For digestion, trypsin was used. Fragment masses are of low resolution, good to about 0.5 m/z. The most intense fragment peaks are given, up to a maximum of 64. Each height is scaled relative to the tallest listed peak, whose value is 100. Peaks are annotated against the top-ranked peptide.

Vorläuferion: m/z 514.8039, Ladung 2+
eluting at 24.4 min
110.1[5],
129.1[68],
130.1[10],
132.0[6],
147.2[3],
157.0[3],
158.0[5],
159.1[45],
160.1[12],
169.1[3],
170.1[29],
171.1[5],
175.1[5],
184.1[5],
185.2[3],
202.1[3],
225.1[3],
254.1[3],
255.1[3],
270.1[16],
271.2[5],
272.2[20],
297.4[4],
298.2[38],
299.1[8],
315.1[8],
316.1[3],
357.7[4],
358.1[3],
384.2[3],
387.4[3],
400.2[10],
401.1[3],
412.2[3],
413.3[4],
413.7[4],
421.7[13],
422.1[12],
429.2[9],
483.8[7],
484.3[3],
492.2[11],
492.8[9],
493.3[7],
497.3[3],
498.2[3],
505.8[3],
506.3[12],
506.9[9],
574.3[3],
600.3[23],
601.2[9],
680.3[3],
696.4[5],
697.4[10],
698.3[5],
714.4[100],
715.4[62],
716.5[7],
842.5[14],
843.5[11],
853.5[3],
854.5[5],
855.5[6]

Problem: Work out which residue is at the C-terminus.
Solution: Arginine (R).

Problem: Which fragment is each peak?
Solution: 714.4 is y6+, 298.2 is b2-NH3+, 600.3 is y5+, 272.2 is y2+, 842.5 is y7+, 421.7 is y7++, 400.2 is y3+, 697.4 is y6-NH3+, 429.2 is b3+, 601.2 is y5+ isotope, 315.1 is b2+, 175.1 is y1+, 158.0 is y1-NH3+, 854.5 is b7+, 696.4 is y6-H2O+, 698.3 is y6-NH3+ isotope, 357.7 is y6++, 255.1 is y2-NH3+, 412.2 is b3-NH3+, 254.1 is y2-H2O+, 157.0 is y1-H2O+, 505.8 is precursor-H2O++

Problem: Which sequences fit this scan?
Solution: WKNSLKPR
Probability: 99%
Other contenders: none found